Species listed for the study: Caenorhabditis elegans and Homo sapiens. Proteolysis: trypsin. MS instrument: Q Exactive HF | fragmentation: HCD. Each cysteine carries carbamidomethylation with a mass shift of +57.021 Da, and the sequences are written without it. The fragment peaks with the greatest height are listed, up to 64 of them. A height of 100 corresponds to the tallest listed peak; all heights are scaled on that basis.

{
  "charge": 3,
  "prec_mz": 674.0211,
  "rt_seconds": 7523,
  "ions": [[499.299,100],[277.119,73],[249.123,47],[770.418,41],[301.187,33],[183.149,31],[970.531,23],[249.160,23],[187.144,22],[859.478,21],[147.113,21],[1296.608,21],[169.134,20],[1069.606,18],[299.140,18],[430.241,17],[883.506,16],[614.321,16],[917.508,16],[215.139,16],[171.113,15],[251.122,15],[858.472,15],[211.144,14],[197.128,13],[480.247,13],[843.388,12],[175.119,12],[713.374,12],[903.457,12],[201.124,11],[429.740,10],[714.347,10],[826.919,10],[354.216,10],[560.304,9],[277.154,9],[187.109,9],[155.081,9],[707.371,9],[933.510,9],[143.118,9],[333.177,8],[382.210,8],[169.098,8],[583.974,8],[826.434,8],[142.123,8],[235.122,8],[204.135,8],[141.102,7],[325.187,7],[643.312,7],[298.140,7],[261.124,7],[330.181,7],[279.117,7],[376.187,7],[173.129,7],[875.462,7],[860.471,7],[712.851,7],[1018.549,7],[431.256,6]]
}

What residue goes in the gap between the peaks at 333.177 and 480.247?
Between the peaks lies a gap of 147.070, matching phenylalanine (F), for which the residue mass is 147.068.

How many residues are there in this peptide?
Length: 19 residues.

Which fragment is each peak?
  147.11 y1 +K
  333.18 y3 +GE
  480.25 y4 +F
  643.31 y5 +Y
  714.35 y6 +A
  843.39 y7 +E
  1296.61 y11
  712.85 y12(2+) +K
  903.46 y17(2+)
  215.14 b2 +LT
  197.13 b2-18
  187.14 a2

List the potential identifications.
  LTGPAGVKPNEIEAYFGEK (firm)

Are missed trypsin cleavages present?
No, none.

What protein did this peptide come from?
MATH domain-containing protein (pqn-87, G2HK03, Caenorhabditis elegans), residues 88 to 106.